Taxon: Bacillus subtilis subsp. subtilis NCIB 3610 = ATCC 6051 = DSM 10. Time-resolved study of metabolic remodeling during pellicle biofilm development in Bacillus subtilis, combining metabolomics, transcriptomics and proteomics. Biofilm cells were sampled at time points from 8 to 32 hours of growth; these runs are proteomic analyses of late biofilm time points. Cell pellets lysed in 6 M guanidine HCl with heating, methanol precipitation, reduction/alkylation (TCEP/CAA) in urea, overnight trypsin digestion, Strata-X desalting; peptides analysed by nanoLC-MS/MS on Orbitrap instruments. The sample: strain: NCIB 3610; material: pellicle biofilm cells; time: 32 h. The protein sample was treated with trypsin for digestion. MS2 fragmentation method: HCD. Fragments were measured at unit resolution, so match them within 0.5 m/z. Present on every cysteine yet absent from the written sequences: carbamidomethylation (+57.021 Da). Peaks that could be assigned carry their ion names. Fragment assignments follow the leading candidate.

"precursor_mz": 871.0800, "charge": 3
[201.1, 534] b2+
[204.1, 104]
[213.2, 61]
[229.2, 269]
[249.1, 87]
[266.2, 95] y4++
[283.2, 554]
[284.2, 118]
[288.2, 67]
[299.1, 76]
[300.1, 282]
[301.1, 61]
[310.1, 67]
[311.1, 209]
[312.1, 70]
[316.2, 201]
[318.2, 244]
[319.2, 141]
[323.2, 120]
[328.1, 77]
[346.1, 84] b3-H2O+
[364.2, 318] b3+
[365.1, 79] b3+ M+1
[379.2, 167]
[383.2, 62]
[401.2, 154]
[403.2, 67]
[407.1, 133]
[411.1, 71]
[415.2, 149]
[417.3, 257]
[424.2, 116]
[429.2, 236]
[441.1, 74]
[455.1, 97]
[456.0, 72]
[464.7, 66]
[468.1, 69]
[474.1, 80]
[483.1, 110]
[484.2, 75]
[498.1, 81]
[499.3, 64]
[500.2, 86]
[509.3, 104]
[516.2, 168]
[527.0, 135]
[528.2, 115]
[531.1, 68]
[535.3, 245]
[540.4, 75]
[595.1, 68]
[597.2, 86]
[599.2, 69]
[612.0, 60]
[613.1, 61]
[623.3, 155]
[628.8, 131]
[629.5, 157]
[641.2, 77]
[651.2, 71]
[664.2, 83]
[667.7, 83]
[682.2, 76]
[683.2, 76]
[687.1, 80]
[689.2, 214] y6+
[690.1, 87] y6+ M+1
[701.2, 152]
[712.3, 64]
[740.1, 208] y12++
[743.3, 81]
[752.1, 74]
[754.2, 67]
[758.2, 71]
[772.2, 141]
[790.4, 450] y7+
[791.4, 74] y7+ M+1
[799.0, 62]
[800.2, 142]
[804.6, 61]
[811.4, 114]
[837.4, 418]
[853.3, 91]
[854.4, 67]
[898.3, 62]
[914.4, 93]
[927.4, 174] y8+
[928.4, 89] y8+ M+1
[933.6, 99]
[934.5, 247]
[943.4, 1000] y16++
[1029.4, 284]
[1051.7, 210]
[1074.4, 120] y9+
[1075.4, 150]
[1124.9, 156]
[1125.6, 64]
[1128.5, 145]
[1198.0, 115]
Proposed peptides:
1. SIYFTDPDGHKFEFHTGTLQDR [99%]
Modified residues: none | Chemical formula: C118H167N31O37 | Backbone bonds with an ion: 9 of 21 | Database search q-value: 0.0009 | From protein: Metallothiol transferase FosB (fosB, O31817) | Residues: 104-125 | Measured neutral mass: 2610.218 Da